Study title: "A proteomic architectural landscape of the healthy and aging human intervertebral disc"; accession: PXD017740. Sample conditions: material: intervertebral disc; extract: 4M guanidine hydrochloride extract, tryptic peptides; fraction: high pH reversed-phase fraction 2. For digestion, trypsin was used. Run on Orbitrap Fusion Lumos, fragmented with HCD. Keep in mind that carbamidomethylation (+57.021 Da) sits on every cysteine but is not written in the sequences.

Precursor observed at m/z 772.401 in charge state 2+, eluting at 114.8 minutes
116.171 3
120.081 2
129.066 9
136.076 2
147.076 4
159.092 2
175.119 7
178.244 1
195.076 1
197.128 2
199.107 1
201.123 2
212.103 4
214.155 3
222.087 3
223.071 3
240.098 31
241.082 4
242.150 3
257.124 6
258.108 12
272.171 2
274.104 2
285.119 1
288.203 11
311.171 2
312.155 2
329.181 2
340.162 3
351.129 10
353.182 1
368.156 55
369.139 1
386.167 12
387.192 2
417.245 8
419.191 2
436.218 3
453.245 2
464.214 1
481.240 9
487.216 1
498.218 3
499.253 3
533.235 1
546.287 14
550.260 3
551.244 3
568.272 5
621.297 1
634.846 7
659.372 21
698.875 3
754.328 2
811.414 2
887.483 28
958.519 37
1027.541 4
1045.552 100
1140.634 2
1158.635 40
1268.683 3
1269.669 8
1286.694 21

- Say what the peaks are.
  y1 175.119
y2 288.203
y3 417.245
y4 546.287
y5 659.372
y7 887.483
y8 958.519
y9 1045.552
y10 1158.635
y11 1286.694
b2 258.108
b3 386.167
b4 499.253
y9-H2O 1027.541
y10-H2O 1140.634
y11-H2O 1268.683
y11-NH3 1269.669
y11-H2O 2+ 634.846
y12-H2O 2+ 698.875
b2-H2O 240.098
b2-NH3 241.082
b3-H2O 368.156
b3-NH3 369.139
b4-H2O 481.240
b5-H2O 568.272
int. LS 201.123
int. QL-CO 214.155
int. QL 242.150
int. QQ 257.124
int. SAN(deam) 274.104
int. QLS-H2O 311.171
int. QLS 329.181

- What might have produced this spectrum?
  EQQLSAN(deam)IIEELR (secure, 98%)

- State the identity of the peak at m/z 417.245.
  Peak m/z 417.245 -> y3: the last 3 residues (ELR), charge 1+.

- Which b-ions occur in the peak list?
  b2, b3 and b4.

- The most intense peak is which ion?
  The ion y9 accounts for m/z 1045.552: the last 9 residues (SANIIEELR), charge 1+.

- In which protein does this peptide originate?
  Sushi repeat-containing protein SRPX2 (SRPX2, O60687), residues 394 to 406.